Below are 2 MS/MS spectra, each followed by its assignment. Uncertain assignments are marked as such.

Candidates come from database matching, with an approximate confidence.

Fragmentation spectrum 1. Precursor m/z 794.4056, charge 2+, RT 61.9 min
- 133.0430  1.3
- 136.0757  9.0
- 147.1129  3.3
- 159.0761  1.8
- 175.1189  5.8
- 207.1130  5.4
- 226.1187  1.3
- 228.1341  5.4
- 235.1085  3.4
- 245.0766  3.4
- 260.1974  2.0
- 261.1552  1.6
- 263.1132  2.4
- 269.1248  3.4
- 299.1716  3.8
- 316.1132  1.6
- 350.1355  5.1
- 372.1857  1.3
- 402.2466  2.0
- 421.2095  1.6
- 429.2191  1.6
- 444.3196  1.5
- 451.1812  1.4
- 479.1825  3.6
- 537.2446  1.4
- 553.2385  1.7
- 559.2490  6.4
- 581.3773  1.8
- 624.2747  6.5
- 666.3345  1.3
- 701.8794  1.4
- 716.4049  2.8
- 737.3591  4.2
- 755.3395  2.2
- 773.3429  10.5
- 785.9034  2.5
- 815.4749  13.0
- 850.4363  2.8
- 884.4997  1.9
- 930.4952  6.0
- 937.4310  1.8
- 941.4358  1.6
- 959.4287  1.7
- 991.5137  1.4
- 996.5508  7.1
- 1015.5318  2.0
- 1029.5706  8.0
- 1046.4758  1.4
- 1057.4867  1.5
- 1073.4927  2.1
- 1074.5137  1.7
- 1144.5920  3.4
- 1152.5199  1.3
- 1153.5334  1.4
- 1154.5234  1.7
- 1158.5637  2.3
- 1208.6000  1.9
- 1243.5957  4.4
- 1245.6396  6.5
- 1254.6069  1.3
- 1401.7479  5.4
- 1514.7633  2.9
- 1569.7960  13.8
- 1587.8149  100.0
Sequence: (+57.02)-ERTDVDVSNLGIGR, probability 50% / E(+57.02)RTDVDVSNLGIGR, probability 35%
Neutral mass: 1586.797 Da
Fragment annotation (first sequence):
159.0761	a1
175.1189	y1
228.1341	internal GIG
372.1857	internal SNLG
402.2466	y4
537.2446	b9 2+
559.2490	b4
716.4049	y7
755.3395	b6-H2O
773.3429	b6
785.9034	precursor-NH3 2+
815.4749	y8
930.4952	y9
941.4358	b8-H2O
959.4287	b8
1029.5706	y10
1073.4927	b9
1144.5920	y11
1243.5957	b11
1245.6396	y12
1401.7479	y13
1587.8149	precursor

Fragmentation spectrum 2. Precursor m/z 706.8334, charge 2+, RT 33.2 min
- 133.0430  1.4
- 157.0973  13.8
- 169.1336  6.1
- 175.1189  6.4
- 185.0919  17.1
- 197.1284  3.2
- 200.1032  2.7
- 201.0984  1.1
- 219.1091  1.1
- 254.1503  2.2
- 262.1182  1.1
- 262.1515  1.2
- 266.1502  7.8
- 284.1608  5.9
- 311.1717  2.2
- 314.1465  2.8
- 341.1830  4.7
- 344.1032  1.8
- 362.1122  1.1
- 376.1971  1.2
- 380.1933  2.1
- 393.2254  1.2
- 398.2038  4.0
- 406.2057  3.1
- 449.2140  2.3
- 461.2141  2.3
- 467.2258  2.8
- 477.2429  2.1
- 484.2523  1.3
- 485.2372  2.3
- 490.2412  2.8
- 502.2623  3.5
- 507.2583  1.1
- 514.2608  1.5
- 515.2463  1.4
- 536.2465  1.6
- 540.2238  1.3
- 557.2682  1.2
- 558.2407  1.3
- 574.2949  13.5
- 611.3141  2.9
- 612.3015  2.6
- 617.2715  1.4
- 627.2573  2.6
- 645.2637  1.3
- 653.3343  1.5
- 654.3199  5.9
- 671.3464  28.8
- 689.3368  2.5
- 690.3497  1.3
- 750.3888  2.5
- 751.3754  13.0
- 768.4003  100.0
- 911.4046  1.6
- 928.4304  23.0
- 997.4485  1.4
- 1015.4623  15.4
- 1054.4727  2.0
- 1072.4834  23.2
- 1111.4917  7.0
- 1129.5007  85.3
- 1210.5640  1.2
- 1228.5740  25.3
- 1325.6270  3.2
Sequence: SPVGGSC(+57.02)PPPAGSSR, probability 75%
Neutral mass: 1411.652 Da
Fragment annotation:
133.0430	immonium C(cam)
157.0973	a2
169.1336	internal PV-CO
175.1189	y1
185.0919	b2
197.1284	internal PV
254.1503	internal PVG
262.1515	y2
266.1502	b3-H2O
284.1608	b3
311.1717	internal PVGG
341.1830	b4
362.1122	internal GGSC(+57.02)
380.1933	b5-H2O
398.2038	b5
406.2057	y4
467.2258	b6-H2O
477.2429	y5
485.2372	b6
507.2583	internal PPPAGS
557.2682	y6-NH3
574.2949	y6
617.2715	a7
627.2573	b7-H2O
645.2637	b7
653.3343	y7-H2O
654.3199	y7-NH3
671.3464	y7
750.3888	y8-H2O
751.3754	y8-NH3
768.4003	y8
911.4046	y9-NH3
928.4304	y9
997.4485	y10-H2O
1015.4623	y10
1054.4727	y11-H2O
1072.4834	y11
1111.4917	y12-H2O
1129.5007	y12
1210.5640	y13-H2O
1228.5740	y13
1325.6270	y14

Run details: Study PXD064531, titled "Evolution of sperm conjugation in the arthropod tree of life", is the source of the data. The sample: organism: Cuerna striata; material: spermatostyles (pooled from several males); extract: SDS-PAGE gel slice, in-gel tryptic digest; fraction: gel slice 3. Protease used: trypsin. Spectrometer: Orbitrap Fusion Lumos.